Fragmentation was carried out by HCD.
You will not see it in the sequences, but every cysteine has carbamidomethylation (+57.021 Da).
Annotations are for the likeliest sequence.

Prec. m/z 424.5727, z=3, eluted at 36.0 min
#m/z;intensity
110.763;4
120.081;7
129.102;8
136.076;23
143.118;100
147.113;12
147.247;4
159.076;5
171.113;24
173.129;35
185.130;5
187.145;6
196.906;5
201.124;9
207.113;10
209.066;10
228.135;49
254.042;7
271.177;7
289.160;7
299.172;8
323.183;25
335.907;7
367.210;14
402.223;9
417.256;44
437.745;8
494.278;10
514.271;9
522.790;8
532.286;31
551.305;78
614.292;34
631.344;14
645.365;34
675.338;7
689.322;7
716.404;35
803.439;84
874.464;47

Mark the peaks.
ion	m/z
y1+	147.113
y3+	417.256
y4+	532.286
y5+	645.365
y5++	323.183
y6+	716.404
y7+	803.439
y7++	402.223
y8+	874.464
y8++	437.745
y9++	494.278
y10++	522.790
y11++	551.305
b2+	171.113
b3+	228.135
y1-H2O+	129.102
y4-H2O+	514.271
a2+	143.118
int(AS)	159.076
int(GGLA)	299.172

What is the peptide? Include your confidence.
AVGGLASALDNRK
ID confidence: confident

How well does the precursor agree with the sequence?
-2.4 ppm, based on a calculated m/z of 424.5737.